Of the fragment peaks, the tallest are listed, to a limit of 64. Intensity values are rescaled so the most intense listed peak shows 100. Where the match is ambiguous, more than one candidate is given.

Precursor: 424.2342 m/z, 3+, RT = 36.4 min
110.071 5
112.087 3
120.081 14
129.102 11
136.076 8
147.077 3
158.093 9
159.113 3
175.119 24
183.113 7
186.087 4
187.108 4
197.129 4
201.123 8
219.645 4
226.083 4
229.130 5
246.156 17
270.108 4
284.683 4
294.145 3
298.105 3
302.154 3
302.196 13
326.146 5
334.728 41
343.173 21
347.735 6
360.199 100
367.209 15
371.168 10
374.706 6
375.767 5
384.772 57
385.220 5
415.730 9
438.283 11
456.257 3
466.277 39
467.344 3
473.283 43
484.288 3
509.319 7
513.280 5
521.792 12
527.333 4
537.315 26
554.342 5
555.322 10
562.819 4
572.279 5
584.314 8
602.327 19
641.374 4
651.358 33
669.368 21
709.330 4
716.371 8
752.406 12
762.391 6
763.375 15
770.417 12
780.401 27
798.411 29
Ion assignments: y3 360.199, y4 473.283, b4-H2O 466.277, b6-H2O 651.358, b7 798.411, b7-H2O 780.401, b5-H2O 537.315, y1 175.119, b6 669.368, y3-NH3 343.173, y5 602.327, y2 246.156, b3-H2O 367.209, y9 2+ 521.792, a7 770.417, b5 555.322, y1-NH3 158.093, a2 201.123, y5-H2O 584.314, y6 716.371, b3 385.220, y2-NH3 229.130, internal AN 186.087, y10-NH3 2+ 562.819, a6 641.374, a5 527.333, Imm-R-NH3 112.087, b4 484.288
Best candidate: EVRVANELNAR
Match confidence: 99%
Precursor mass error: +1.4 ppm | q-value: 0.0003 | Neutral mass: 1269.681 Da

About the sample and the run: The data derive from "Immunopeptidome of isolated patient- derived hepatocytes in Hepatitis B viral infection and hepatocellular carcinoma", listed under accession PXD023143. Organism of origin: Homo sapiens. Conditions of this sample: extract: HLA-I bound peptides (immunoprecipitation). The experiment did not involve protease digestion of the sample. Measured on Orbitrap Fusion Lumos (HCD).